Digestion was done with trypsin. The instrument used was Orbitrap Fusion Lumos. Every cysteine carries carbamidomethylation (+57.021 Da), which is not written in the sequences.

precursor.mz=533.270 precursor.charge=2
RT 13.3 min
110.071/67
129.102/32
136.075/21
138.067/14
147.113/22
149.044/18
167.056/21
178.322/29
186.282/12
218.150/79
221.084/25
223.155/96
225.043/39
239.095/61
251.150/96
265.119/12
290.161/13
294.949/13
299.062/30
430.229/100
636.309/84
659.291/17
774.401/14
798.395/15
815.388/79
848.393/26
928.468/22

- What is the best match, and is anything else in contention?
  HLGVNDPDAK, high

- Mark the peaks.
  - y1, 147.113
- y2, 218.150
- y4, 430.229
- y8, 815.388
- y9, 928.468
- b2, 251.150
- b6, 636.309
- b8, 848.393
- y1-H2O, 129.102
- b3-H2O, 290.161
- a2, 223.155
- imm(H), 110.071